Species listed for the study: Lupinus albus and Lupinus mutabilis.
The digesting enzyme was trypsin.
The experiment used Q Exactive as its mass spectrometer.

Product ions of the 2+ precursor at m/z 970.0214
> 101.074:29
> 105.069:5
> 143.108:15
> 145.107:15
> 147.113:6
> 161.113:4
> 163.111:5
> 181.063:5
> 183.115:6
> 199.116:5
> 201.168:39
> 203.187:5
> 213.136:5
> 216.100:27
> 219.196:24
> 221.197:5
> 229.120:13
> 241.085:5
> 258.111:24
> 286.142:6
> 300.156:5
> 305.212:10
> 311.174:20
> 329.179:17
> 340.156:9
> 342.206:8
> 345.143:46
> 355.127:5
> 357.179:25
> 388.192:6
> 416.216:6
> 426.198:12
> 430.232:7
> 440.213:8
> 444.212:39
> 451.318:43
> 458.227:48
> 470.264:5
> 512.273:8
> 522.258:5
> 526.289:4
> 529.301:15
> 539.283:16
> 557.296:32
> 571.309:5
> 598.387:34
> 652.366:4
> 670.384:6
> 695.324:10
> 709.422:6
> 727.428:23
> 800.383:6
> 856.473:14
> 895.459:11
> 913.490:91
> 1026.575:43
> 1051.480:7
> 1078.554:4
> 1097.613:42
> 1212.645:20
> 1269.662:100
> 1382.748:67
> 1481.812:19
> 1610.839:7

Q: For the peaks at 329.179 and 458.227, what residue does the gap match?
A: The interval measures 129.048 and matches glutamate (E), residue mass 129.043.

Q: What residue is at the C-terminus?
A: The residue is lysine (K).

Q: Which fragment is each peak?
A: 183.115 b2-H2O; 229.120 int(EV); 258.111 int(QE); 300.156 int(DAL); 305.212 tag ion; 311.174 b3-H2O; 329.179 b3; 345.143 int(SQE); 357.179 int(QEV); 430.232 a4; 440.213 b4-H2O; 444.212 int(SQEV); 451.318 y1; 458.227 b4; 470.264 int(QEVL); 529.301 a5; 539.283 b5-H2O; 557.296 b5; 598.387 y2; 652.366 b6-H2O; 670.384 b6; 709.422 y3-H2O; 727.428 y3; 856.473 y4; 895.459 b9-H2O; 913.490 y5; 1026.575 y6; 1097.613 y7; 1212.645 y8; 1269.662 y9; 1382.748 y10; 1481.812 y11; 1610.839 y12

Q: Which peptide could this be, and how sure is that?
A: ISQEVLGDALGEEFK[+304.2054], high

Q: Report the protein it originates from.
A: 40S ribosomal protein S6 (Lalb_Chr05g0218501, A0A6A5MJ06, Lupinus albus), residues 32 to 46; it is shared, with other genes numbering 7.